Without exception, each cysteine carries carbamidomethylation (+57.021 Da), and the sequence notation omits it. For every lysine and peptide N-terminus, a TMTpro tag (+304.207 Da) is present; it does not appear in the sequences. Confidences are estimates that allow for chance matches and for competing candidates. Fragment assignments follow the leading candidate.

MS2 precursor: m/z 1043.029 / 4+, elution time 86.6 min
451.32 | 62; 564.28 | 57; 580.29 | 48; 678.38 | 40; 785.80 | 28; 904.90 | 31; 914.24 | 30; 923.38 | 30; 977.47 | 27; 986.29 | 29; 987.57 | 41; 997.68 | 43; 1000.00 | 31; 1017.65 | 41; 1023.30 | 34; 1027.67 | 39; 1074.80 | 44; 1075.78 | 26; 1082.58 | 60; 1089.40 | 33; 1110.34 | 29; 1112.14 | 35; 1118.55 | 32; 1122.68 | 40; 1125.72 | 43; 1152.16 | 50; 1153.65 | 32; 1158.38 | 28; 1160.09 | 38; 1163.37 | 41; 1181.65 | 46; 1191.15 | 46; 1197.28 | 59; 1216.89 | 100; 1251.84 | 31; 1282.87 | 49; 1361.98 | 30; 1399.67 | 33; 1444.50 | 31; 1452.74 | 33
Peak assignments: 451.32 is y1+, 580.29 is y2+, 785.80 is b12++, 923.38 is y5+ or b6+, 987.57 is b16-H2O++, 1074.80 is b18++, 1089.40 is y17++, 1122.68 is b19-H2O++, 1452.74 is b25++
Peptide matches:
1. DVLGAYSMDVITSTSFGVNVDSLNNPEDPFVEK via the M+1 peak (50%)
Measured neutral mass: 4168.087 Da (M+1 peak)

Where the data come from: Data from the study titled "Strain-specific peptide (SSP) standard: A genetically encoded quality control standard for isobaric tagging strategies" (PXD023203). The sample comes from Mus musculus. Conditions of this sample: material: liver; mixed channels: liver from 8 mouse strains (129S1/SvImJ, A/J, C57BL/6J, CAST/EiJ, NOD/ShiLtJ, NZO/HlLtJ, PWK/PhJ, WSB/EiJ). Enzyme: trypsin. MS instrument: Orbitrap Eclipse | fragmentation: CID. Expect fragment mass errors of up to 0.5 m/z.